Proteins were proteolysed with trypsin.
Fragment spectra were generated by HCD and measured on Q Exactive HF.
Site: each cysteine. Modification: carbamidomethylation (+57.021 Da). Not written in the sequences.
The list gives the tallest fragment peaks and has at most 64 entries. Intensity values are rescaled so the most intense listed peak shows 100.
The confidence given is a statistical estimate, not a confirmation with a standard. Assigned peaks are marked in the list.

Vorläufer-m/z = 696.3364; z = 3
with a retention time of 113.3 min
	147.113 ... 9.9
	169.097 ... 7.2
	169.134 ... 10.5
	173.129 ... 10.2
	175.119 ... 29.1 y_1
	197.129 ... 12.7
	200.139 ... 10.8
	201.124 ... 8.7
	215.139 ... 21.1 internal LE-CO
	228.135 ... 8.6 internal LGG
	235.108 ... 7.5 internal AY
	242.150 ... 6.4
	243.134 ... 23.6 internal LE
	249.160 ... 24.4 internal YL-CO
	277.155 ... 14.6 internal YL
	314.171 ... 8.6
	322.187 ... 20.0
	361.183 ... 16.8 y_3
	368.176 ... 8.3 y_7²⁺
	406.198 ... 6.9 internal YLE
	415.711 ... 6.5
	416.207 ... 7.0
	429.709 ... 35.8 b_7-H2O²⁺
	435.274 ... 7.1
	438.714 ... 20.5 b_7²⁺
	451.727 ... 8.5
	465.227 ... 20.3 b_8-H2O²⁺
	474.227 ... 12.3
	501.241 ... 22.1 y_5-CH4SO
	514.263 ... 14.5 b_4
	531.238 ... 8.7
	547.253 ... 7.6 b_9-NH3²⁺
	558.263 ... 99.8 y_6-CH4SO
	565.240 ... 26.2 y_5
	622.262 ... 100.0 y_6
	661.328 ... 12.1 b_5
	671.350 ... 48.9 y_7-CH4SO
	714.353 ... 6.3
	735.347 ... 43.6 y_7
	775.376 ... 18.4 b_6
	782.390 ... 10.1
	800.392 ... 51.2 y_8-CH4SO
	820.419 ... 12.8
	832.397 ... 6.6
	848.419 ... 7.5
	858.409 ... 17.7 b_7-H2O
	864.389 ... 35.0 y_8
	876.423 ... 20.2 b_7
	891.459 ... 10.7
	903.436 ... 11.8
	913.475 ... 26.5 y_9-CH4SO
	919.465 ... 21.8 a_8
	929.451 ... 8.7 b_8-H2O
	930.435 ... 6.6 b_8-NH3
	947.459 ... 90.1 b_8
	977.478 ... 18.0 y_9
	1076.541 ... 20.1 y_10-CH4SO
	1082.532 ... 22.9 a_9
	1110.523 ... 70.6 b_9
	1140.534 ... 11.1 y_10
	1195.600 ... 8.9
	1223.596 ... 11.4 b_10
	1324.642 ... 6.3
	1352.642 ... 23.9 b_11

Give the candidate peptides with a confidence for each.
LREDFNTAYLELGGM[+15.9949]GER
P(correct): 0.99

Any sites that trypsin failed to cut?
Total missed: 1 (after R2).

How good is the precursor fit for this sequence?
Taking 696.3336 as the calculated m/z, the error equals +4.0 ppm.